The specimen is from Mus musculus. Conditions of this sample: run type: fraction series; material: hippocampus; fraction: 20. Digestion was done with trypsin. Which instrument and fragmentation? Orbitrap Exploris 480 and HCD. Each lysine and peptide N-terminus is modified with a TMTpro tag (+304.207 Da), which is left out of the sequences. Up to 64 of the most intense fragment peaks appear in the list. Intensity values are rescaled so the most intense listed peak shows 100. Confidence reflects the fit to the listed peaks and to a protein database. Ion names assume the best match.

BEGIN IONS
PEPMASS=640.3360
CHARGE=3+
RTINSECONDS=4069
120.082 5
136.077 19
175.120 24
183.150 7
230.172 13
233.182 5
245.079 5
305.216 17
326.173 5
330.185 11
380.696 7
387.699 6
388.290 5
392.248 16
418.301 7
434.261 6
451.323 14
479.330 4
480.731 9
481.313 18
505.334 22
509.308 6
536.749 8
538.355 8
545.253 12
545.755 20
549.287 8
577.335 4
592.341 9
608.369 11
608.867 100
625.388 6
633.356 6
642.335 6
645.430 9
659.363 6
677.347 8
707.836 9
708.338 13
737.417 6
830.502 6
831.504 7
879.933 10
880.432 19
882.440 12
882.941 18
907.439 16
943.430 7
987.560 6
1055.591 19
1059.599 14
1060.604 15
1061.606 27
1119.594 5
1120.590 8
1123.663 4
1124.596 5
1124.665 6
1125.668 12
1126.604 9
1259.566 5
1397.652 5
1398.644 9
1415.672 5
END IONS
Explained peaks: 175.120: y1 +R | 659.363: y5 | 330.185: y5²⁺ | 387.699: y6²⁺ +D | 480.731: y8²⁺ +GE | 545.253: y9²⁺ +E | 707.836: y12²⁺ +PLD | 392.248: b1 +S | 505.334: b2 +I | 830.502: b5 +PLD | 642.335: y5-NH3 | 943.430: y8-NH3 | 305.216: cleaved tag | 708.338: y12²⁺ isotope
Top candidate: SIPLDEGEDEAQRR (secure, 99%)
Elemental formula: C73[13C]7H132N22[15N]2O30 | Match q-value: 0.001 | Protein match: Cytoplasmic dynein 1 heavy chain 1 (Dync1h1, Q9JHU4)